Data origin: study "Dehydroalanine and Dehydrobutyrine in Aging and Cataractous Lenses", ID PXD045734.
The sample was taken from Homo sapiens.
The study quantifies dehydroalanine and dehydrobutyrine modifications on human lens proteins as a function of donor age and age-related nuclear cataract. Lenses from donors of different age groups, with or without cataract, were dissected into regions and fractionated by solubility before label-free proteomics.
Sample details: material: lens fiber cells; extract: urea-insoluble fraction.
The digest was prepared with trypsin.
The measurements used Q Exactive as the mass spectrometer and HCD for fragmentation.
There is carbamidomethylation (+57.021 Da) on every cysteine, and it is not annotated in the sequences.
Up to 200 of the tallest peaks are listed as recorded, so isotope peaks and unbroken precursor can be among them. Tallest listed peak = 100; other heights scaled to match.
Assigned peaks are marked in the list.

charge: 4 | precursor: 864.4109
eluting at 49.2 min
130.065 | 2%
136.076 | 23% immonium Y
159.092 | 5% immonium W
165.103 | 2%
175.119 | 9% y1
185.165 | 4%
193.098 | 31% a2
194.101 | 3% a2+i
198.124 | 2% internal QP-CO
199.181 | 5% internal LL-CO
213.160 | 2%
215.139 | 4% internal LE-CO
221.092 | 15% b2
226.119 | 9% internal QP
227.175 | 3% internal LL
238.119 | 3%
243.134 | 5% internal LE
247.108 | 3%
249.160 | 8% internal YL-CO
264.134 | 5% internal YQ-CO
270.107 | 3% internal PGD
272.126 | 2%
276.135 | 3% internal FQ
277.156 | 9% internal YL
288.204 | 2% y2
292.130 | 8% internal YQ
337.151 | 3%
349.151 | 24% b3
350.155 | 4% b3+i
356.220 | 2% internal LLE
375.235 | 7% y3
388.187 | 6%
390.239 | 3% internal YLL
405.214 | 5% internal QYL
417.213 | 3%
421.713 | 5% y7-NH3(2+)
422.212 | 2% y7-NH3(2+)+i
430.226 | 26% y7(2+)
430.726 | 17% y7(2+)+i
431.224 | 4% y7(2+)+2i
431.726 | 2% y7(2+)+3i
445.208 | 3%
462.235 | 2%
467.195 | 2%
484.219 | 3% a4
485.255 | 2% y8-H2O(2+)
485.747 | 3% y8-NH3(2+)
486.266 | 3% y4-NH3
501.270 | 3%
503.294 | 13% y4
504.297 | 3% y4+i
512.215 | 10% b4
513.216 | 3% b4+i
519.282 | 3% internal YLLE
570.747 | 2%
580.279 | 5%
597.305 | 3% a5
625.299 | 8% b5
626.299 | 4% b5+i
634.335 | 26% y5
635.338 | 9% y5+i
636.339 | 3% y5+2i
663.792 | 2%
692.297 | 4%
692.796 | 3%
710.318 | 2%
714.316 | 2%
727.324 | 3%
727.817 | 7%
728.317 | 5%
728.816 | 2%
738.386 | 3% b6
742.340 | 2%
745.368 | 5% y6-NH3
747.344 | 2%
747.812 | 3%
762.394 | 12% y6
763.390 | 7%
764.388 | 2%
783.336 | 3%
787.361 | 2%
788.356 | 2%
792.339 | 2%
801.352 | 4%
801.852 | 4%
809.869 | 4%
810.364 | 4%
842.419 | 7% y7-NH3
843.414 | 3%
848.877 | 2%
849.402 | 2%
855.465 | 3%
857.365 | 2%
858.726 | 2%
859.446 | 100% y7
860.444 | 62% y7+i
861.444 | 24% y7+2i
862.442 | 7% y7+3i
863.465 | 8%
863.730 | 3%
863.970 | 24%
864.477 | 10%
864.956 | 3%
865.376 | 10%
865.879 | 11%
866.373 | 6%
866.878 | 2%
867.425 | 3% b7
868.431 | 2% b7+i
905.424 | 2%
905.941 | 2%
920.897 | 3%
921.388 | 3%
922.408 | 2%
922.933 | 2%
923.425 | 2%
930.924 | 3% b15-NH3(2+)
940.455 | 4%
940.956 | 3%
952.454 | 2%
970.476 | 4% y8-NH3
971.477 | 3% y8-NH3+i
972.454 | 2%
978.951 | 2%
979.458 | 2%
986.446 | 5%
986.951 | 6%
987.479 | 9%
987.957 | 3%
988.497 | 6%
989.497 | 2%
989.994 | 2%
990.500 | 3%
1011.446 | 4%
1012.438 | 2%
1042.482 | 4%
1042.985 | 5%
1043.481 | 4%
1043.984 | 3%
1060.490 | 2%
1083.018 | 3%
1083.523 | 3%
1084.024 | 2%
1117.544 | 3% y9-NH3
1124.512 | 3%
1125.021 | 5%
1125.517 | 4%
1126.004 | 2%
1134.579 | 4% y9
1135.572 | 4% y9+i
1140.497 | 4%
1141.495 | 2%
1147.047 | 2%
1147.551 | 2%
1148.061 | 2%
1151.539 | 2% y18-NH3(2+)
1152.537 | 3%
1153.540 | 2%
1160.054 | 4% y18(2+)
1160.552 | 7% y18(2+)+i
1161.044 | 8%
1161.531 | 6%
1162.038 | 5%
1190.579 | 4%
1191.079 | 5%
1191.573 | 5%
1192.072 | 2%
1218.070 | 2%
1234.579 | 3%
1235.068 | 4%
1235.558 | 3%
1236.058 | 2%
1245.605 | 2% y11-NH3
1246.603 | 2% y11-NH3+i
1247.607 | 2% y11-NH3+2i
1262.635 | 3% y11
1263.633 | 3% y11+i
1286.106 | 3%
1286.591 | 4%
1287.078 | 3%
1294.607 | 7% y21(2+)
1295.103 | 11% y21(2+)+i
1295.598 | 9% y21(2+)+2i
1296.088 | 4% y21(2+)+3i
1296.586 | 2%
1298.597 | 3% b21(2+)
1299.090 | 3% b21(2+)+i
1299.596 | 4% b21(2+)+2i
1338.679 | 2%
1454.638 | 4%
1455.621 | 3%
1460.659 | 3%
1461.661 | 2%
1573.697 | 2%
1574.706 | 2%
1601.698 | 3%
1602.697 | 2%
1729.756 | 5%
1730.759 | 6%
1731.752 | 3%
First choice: GYQYLLEPGDFRHWN[Deamidated]EWGAFQPQMQSLR (0.60); else GYQYLLEPGDFRHWNEWGAFQ[Deamidated]PQMQSLR (0.20); else GYQYLLEPGDFRHWNEWGAFQPQMQSLR selected as M+1 (0.10)
Protein: Beta-crystallin B1 (CRYBB1, P53674) | Protein's organism: Homo sapiens